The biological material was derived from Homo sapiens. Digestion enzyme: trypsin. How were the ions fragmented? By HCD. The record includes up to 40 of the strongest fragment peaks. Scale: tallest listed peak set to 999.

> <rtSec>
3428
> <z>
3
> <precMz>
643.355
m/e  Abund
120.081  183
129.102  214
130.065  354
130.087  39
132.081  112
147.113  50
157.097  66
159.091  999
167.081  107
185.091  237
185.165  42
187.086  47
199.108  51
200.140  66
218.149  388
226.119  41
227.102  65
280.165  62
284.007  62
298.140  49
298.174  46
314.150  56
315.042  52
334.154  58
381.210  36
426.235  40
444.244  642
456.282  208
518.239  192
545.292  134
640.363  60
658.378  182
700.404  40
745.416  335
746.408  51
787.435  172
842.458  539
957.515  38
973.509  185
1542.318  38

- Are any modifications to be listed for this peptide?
  No.

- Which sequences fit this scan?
  DKVLPSFWIPSLTPEAK (confidence 0.99)

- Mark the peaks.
  y1 (147.113); y2 (218.149); y4 (444.244); y5 (545.292); y6 (658.378); y7 (745.416); y8 (842.458); b4 (456.282); b6 (640.363); b7 (787.435); b8 (973.509); y1-H2O (129.102); y1-NH3 (130.087); y2-H2O (200.140); y4-H2O (426.235); b2-H2O (226.119); b2-NH3 (227.102); internal PS-CO (157.097); internal PS-H2O (167.081); internal PS (185.091); internal TP (199.108); internal LPS-H2O (280.165); internal PEA (298.140); internal LPS (298.174); internal FW (334.154); internal PSFW (518.239); Imm-F (120.081); Imm-W (159.091)

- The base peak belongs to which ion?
  m/z 159.091 corresponds to Imm-W, i.e. the immonium ion of tryptophan.

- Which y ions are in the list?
  y1, y2, y4, y5, y6, y7 and y8.

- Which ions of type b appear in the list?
  b4, b6, b7 and b8.

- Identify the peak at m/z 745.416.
  The ion observed at m/z 745.416 is y7. It represents the last 7 residues (SLTPEAK), charge 1+.